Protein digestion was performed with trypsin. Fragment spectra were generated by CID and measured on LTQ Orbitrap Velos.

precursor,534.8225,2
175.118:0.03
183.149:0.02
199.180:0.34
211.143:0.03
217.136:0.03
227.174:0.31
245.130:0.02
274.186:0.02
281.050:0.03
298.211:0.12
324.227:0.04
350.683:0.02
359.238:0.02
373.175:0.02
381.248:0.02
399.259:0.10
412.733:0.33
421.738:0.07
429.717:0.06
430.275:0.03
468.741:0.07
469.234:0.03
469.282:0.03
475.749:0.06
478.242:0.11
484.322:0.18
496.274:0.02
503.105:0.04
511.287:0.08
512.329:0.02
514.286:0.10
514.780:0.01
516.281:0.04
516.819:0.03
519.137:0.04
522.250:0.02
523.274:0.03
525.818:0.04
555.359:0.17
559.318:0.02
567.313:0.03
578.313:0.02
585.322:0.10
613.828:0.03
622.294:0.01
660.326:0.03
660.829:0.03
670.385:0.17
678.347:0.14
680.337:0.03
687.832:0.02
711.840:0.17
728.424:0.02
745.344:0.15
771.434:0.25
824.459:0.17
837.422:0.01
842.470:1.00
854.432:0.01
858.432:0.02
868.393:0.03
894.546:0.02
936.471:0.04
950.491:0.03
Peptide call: IIATDAPIVR
Probability: 99%
Lower-ranked matches: none
Modifications: none
Error: -3.2 ppm
Share of listed intensity explained: 68%
Neutral mass: 1067.630 Da
Peak assignments: 175.118: y(1); 183.149: int(PI-CO); 199.180: a(2); 211.143: int(PI); 227.174: b(2); 274.186: y(2); 298.211: b(3); 381.248: b(4)-H2O; 399.259: b(4); 412.733: y(8)-H2O++; 421.738: y(8)++; 484.322: y(4); 496.274: b(5)-H2O; 514.286: b(5); 525.818: precursor-H2O++; 555.359: y(5); 567.313: b(6)-H2O; 585.322: b(6); 670.385: y(6); 771.434: y(7); 824.459: y(8)-H2O; 842.470: y(8)